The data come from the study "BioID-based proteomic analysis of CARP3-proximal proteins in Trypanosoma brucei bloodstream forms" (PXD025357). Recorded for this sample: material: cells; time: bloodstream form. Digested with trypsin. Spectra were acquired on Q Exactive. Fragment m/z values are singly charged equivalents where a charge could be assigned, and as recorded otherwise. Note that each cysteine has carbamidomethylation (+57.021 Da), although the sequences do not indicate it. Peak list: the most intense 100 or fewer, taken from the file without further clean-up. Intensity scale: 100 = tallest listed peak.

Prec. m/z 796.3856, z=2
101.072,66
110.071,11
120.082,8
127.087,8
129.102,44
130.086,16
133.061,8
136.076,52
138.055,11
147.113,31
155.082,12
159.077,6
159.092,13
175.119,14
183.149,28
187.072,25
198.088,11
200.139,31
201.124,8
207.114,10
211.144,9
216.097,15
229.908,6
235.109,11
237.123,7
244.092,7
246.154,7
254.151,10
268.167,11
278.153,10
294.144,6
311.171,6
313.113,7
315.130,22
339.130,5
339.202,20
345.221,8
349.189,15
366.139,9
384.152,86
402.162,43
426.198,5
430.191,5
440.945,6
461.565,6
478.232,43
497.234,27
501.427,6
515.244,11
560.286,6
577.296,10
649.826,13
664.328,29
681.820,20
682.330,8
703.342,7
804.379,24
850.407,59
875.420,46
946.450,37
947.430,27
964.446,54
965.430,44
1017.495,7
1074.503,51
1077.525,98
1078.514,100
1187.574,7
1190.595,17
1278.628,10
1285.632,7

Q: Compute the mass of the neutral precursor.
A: 1590.757 Da, which is the difference m/z − 1.00728 multiplied by 2.

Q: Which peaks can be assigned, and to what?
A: 147.113 is y1 | 278.153 is y2 | 349.189 is y3 | 478.232 is y4 | 577.296 is y5 | 664.328 is y6 | 850.407 is y8 | 964.446 is y9 | 1077.525 is y10 | 1190.595 is y11 | 703.342 is y13^2 | 187.072 is b2 | 315.130 is b3 | 402.162 is b4 | 515.244 is b5 | 129.102 is y1-18 | 130.086 is y1-17 | 560.286 is y5-17 | 947.430 is y9-17 | 384.152 is b4-18 | 497.234 is b5-18 | 159.077 is a2 | 198.088 is internal QS-18 | 201.124 is internal SI | 216.097 is internal QS | 244.092 is internal DQ | 101.072 is Imm-Q

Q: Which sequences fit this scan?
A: ADQSILNGESVEAMK (99%)

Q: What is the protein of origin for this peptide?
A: Probable calcium-transporting ATPase (TBA1, P35315), residues 176 to 190.

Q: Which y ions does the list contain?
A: y1, y2, y3, y4, y5, y6, y8, y9, y10, y11 and y13.

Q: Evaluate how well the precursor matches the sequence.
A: Theory gives m/z 796.3852; the error is then +0.4 ppm.